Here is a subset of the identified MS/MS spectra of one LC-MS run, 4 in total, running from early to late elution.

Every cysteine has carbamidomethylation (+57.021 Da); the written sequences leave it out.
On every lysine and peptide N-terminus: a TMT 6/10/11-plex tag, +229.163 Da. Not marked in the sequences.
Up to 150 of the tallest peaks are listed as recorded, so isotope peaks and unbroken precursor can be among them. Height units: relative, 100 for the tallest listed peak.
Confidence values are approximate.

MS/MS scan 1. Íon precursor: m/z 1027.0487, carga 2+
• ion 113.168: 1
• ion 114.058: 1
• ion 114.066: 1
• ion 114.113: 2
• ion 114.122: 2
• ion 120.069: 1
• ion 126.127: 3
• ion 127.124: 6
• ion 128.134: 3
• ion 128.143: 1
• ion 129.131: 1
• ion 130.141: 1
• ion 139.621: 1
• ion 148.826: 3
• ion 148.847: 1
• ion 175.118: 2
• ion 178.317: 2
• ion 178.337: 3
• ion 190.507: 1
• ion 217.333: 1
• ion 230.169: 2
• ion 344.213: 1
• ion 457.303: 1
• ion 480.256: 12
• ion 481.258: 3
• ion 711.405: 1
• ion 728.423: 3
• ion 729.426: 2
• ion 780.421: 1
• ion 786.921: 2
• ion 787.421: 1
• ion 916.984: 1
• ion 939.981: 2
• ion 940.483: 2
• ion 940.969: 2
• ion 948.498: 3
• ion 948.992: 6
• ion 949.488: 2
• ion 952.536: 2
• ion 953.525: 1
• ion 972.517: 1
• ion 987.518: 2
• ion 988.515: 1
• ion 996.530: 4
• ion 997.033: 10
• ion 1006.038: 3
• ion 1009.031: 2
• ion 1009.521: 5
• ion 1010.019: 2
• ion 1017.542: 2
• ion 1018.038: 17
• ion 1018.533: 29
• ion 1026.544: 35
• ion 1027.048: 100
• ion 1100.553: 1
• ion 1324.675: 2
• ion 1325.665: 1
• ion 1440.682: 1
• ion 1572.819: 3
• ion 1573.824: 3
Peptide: NIRDNEEKDSAFR at M+1 (confidence 0.99)
Monoisotopic mass: 2051.0802 Da
Order not shown by the fragments: I2-D4, N5-E7, K8-D9, S10-F12
Annotation:
mz,ion
126.13,tag reporter
127.12,tag reporter
128.13,tag reporter
129.13,tag reporter
130.14,tag reporter
175.12,y1
230.17,tag ion
344.21,b1
480.26,y4
481.26,y4 isotope
711.41,b4-NH3
728.42,b4
729.43,b4 isotope
786.92,b9^2
787.42,b9^2 isotope
952.54,y6
1017.54,p-H2O^2
1018.04,p-NH3^2
1018.53,p-NH3^2 isotope
1026.54,p^2
1027.05,p^2 isotope
1100.55,b7
1324.68,y9
1572.82,b9
1573.82,b9 isotope

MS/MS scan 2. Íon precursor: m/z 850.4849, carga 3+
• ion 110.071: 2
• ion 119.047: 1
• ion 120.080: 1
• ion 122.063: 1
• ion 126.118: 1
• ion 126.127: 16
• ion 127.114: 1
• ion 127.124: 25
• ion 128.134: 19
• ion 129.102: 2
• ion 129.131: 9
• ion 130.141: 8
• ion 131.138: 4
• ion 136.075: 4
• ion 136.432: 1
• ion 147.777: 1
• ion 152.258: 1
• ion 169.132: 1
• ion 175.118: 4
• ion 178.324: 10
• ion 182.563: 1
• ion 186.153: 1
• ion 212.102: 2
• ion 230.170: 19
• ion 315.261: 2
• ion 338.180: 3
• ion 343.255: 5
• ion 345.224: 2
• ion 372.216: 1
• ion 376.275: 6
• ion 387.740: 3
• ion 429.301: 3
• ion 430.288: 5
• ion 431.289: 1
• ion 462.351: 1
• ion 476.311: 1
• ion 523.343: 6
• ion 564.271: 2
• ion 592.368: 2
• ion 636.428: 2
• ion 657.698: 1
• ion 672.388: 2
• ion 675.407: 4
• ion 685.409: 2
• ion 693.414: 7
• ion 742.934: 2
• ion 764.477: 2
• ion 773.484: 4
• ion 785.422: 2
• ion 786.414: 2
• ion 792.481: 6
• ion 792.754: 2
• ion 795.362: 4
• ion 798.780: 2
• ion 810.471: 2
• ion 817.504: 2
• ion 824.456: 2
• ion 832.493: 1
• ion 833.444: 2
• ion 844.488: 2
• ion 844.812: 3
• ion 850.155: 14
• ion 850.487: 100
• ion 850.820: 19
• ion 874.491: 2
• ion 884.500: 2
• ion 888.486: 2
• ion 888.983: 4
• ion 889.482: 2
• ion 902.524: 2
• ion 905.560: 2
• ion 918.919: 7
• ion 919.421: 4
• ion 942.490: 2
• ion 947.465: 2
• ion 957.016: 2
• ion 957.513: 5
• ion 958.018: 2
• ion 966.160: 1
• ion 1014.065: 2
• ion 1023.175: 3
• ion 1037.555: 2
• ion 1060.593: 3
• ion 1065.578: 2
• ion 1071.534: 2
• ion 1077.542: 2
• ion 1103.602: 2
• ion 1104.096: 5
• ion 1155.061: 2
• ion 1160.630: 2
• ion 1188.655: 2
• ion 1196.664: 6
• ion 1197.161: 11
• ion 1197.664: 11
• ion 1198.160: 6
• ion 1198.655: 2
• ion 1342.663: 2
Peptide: LSPEEVQKNYEHLFK at M+1 (confidence 0.99)
Monoisotopic mass: 2547.4306 Da
Order not shown by the fragments: P3-E5, Q7-K8
Annotation:
mz,ion
110.07,H immonium
120.08,F immonium
126.12,tag reporter
126.13,tag reporter
127.12,tag reporter
128.13,tag reporter
129.13,tag reporter
130.14,tag reporter
131.14,tag reporter
136.08,Y immonium
230.17,tag ion
315.26,a1
343.26,b1
376.28,y1
430.29,b2
431.29,b2 isotope
523.34,y2
636.43,y3
685.41,b8^2
773.48,y4
785.42,b5
824.46,y9-NH3^2
844.49,p-NH3^3
850.16,p^3
850.49,p^3 isotope
850.82,p^3 2nd isotope
884.50,b6
888.49,b11^2
888.98,b11^2 isotope
889.48,b11^2 2nd isotope
902.52,y5
957.02,b12^2
957.51,b12^2 isotope
958.02,b12^2 2nd isotope
1065.58,y6
1103.60,y14^2
1104.10,y14^2 isotope

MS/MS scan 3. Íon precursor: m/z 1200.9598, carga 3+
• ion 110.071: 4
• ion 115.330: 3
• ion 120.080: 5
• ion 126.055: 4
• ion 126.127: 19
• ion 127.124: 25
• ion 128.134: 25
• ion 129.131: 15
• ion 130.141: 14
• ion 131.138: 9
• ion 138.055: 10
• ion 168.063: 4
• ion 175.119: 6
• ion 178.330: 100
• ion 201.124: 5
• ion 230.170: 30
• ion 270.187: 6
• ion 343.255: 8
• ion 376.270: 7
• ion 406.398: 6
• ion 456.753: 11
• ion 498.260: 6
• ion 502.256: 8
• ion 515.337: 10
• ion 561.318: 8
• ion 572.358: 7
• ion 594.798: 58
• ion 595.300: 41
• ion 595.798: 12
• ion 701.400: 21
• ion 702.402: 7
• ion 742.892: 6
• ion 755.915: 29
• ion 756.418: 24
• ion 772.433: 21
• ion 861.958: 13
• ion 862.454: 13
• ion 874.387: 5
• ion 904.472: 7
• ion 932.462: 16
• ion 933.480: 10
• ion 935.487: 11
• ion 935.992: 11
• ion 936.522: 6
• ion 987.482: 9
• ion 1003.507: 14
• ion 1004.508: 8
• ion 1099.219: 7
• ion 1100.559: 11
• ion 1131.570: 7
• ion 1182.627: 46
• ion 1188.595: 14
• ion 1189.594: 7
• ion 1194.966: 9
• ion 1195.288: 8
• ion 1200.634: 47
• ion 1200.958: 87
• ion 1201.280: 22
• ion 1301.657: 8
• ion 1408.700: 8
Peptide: LTAGEACAQGLVTEVFPDSTFQKEVWTR at M+2 (confidence 0.99)
Monoisotopic mass: 3597.8543 Da
From protein: Enoyl-CoA delta isomerase 2 (ECI2, O75521)
Organism: Homo sapiens
Order not shown by the fragments: T2-A3, V12-V15, P17-D18, S19-E24, V25-T27
Annotation:
mz,ion
120.08,F immonium
126.13,tag reporter
127.12,tag reporter
128.13,tag reporter
129.13,tag reporter
130.14,tag reporter
131.14,tag reporter
175.12,y1
230.17,tag ion
343.26,b1
515.34,b3
561.32,y4
572.36,b4
701.40,b5
702.40,b5 isotope
755.92,y10^2
756.42,y10^2 isotope
772.43,b6
861.96,y12^2
862.45,y12^2 isotope
904.47,a7
932.46,b7
935.49,y13^2
935.99,y13^2 isotope
1003.51,b8
1004.51,b8 isotope
1131.57,b9
1188.60,b10
1189.59,b10 isotope
1301.66,b11

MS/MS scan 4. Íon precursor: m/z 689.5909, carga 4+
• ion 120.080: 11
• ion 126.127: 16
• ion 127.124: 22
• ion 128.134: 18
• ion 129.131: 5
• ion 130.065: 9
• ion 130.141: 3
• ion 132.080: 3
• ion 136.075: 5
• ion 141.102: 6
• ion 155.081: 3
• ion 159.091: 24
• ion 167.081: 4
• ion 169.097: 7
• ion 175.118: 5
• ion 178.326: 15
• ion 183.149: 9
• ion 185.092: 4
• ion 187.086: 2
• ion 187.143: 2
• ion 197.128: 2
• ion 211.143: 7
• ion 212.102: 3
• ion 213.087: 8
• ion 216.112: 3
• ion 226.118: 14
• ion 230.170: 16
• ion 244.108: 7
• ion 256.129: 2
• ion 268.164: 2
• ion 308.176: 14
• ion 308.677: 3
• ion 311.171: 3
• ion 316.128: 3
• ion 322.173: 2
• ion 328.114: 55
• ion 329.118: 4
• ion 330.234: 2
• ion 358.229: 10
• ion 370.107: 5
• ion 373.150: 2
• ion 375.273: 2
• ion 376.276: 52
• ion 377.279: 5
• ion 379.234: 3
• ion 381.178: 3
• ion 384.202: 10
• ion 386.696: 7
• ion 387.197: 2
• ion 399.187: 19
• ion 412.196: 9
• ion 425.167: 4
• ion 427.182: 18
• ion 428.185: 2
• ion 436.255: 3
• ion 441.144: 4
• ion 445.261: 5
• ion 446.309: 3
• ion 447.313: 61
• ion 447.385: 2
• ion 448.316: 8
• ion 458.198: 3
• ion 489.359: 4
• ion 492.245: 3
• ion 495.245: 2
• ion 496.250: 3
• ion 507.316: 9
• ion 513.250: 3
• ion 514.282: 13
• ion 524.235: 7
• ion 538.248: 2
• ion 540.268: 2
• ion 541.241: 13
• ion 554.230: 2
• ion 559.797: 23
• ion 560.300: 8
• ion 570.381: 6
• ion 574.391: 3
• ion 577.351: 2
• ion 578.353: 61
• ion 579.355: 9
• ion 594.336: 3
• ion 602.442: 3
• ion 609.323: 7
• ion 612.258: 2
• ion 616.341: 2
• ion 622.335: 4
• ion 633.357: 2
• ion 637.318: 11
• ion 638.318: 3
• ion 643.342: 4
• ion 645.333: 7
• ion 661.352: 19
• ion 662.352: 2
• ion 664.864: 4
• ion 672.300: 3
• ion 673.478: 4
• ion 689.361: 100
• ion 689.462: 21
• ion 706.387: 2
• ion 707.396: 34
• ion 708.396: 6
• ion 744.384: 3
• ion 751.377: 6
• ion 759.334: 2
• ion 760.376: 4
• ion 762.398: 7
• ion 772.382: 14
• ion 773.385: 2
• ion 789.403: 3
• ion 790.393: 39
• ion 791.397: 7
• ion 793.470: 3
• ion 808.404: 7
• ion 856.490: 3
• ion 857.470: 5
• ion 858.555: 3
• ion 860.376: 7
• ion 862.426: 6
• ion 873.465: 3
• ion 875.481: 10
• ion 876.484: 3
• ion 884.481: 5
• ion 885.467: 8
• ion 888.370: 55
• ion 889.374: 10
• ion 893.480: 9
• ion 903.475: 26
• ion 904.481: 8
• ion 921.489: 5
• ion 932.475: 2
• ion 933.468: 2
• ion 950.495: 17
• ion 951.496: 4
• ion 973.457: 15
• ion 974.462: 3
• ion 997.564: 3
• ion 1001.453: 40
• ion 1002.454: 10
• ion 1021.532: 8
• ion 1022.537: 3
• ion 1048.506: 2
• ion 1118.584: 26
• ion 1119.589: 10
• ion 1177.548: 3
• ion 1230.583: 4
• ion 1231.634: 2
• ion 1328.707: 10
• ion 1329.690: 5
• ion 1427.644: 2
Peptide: QSS[+79.9663]FEIPDDVPLPAGWEMAK (confidence 0.95); QS[+79.9663]SFEIPDDVPLPAGWEMAK (confidence 0.05)
Localization is not certain.
Monoisotopic mass: 2754.3382 Da
Mass error: -1.3 ppm
From protein: Transcriptional coactivator YAP1 (YAP1, P46937)
Organism: Homo sapiens
Order not shown by the fragments: P7-V10
Annotation, taking the likeliest candidate:
mz,ion
120.08,F immonium
126.13,tag reporter
127.12,tag reporter
128.13,tag reporter
129.13,tag reporter
130.14,tag reporter
141.10,internal-PA-CO
159.09,W immonium
169.10,internal-PA
183.15,internal-IP-CO
185.09,internal-PD-CO
197.13,internal-VP
211.14,internal-IP
213.09,internal-PD
216.11,internal-GW-CO
226.12,internal-PAG
230.17,tag ion
244.11,internal-GW
316.13,internal-WE
328.11,internal-PDD
329.12,internal-PDD isotope
330.23,a1
358.23,b1
373.15,internal-GWE
376.28,y1
377.28,y1 isotope
379.23,internal-PLPA
412.20,internal-PAGW
427.18,internal-PDDV
428.19,internal-PDDV isotope
436.26,internal-PLPAG
445.26,b2
447.31,y2
448.32,y2 isotope
514.28,b3-H3PO4
524.24,internal-PDDVP
541.24,internal-PAGWE
559.80,y8^2
560.30,y8^2 isotope
578.35,y3
579.36,y3 isotope
612.26,b3
616.34,y9^2
622.34,internal-PLPAGW
637.32,internal-PDDVPL
638.32,internal-PDDVPL isotope
661.35,b4-H3PO4
662.35,b4-H3PO4 isotope
664.86,y10^2
707.40,y4
708.40,y4 isotope
759.33,b4
790.39,b5-H3PO4
791.40,b5-H3PO4 isotope
860.38,a5
888.37,b5
889.37,b5 isotope
893.48,y5
903.48,b6-H3PO4
904.48,b6-H3PO4 isotope
950.50,y6
951.50,y6 isotope
973.46,a6
974.46,a6 isotope
1001.45,b6
1002.45,b6 isotope
1021.53,y7
1022.54,y7 isotope
1118.58,y8
1119.59,y8 isotope
1230.58,b9-H3PO4

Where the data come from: Sample species: Homo sapiens. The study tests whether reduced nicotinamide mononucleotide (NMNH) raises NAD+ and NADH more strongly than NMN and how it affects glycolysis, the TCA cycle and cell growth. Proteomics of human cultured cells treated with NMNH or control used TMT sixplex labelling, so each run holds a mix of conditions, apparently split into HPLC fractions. Recorded for this sample: material: cultured cells. Protease used: trypsin. These are HCD spectra acquired on Orbitrap Fusion Lumos.